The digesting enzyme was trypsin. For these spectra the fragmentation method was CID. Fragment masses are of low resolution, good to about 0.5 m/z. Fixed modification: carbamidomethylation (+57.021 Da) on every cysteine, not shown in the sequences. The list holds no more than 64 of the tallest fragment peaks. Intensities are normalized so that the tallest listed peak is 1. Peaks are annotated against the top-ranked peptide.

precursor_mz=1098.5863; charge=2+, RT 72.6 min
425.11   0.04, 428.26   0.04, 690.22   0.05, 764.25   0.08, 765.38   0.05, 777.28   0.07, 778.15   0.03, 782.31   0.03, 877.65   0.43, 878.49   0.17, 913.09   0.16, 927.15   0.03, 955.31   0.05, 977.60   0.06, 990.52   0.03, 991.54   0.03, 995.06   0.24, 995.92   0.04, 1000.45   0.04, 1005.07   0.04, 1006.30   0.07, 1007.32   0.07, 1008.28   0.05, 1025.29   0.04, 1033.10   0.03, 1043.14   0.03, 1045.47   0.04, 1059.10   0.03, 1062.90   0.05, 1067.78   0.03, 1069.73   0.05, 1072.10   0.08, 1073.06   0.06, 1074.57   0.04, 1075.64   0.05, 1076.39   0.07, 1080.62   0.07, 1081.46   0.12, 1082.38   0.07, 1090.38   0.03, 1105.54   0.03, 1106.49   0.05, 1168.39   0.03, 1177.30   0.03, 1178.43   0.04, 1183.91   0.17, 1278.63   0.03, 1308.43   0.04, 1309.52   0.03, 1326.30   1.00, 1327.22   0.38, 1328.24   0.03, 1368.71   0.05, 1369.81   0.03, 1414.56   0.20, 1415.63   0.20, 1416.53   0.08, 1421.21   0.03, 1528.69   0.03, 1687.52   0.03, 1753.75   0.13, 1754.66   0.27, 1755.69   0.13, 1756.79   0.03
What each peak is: 425.11 [b4-18], 690.22 [y6], 764.25 [b7-18 or y14^2], 782.31 [b7], 877.65 [y16^2], 977.60 [y18^2], 1006.30 [y9], 1105.54 [y10], 1414.56 [y13], 1415.63 [y13 iso1], 1753.75 [y16]
Matches:
  IETVPELPLVVSDNVESVEK (90%)
Molecular formula: C97H162N22O35 | Mass error: +0.3 ppm | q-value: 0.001 | Measured neutral mass: 2195.158 Da | Residues whose order the peaks leave open: I1-E2, T3-V4, P5-L7, P8-V10, S12-N14, V15-K20